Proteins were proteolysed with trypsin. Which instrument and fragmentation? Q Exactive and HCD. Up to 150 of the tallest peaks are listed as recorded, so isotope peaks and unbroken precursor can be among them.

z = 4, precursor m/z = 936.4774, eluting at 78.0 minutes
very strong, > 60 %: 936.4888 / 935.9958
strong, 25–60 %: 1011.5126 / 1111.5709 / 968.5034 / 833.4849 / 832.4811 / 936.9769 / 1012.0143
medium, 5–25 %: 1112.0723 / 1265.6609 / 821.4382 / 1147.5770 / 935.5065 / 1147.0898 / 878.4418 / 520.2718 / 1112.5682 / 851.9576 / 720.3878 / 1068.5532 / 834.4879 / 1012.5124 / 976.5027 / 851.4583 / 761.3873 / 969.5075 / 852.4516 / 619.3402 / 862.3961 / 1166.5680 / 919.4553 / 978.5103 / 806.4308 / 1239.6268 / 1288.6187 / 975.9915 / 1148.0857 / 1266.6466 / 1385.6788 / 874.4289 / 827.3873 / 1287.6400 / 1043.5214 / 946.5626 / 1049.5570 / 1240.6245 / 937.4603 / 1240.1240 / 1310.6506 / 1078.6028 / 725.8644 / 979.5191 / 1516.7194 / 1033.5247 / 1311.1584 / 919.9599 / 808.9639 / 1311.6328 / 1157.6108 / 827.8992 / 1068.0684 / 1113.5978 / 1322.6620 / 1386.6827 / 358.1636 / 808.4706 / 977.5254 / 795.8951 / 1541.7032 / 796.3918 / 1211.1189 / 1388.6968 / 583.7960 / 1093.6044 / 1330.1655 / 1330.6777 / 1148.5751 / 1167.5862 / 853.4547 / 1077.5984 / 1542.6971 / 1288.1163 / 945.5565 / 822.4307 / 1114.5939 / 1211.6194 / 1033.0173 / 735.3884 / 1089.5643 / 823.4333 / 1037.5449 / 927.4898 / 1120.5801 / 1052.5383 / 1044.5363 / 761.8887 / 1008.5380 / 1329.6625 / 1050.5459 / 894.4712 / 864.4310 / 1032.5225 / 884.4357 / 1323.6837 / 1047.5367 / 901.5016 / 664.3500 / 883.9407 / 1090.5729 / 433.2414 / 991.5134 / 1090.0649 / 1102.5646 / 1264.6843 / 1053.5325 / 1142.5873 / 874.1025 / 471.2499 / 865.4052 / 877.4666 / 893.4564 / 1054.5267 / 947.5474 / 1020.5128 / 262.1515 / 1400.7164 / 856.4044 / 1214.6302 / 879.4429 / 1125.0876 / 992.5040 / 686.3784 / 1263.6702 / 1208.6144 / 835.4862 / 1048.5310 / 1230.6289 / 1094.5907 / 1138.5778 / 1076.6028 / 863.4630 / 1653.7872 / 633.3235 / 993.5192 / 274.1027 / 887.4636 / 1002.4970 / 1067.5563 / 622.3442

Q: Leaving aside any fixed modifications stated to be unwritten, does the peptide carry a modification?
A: Yes, record carbamidomethylation on C27.

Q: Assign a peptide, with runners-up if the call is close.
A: SGESLLVHAGTGGVGQASIAIALHMGC[+57.0215]TVFTTVSSQAK
Chance of being right: 99%
Also possible: none

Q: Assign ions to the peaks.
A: y4 at 433.2414, y5 at 520.2718, y6 at 619.3402, y7 at 720.3878, y8 at 821.4382, y9 at 968.5034, y10 at 1067.5563, y13 at 1385.6788, y14 at 1516.7194, y15 at 1653.7872, y15^2+ at 827.3873, y16^2+ at 883.9407, y17^2+ at 919.4553, y18^2+ at 975.9915, y19^2+ at 1011.5126, y20^2+ at 1068.0684, y21^2+ at 1111.5709, y22^2+ at 1147.0898, y24^2+ at 1239.6268, b3 at 274.1027, b7 at 686.3784, b9 at 894.4712, b11 at 1052.5383, b13 at 1166.5680, b13^2+ at 583.7960, b14 at 1265.6609, b14^2+ at 633.3235, b15 at 1322.6620, b16^2+ at 725.8644, b17^2+ at 761.3873, y10-H2O at 1049.5570, y10-NH3 at 1050.5459, y12-H2O at 1310.6506, y12-NH3 at 1311.6328, y19-H2O^2+ at 1002.4970, y21-H2O^2+ at 1102.5646, y22-NH3^2+ at 1138.5778, y24-H2O^2+ at 1230.6289, b18-H2O^2+ at 795.8951, b28-H2O^2+ at 1329.6625, b17^2+ iso1 at 761.8887, b18-H2O^2+ iso1 at 796.3918, y16^2+ iso1 at 884.4357, y17^2+ iso1 at 919.9599, y9 iso1 at 969.5075, y19^2+ iso1 at 1012.0143, y19^2+ iso2 at 1012.5124, b11 iso1 at 1053.5325, b11 iso2 at 1054.5267, y21^2+ iso1 at 1112.0723, y21^2+ iso2 at 1112.5682, y24^2+ iso1 at 1240.1240, y24^2+ iso2 at 1240.6245, b28-H2O^2+ iso1 at 1330.1655, b28-H2O^2+ iso2 at 1330.6777, y13 iso1 at 1386.6827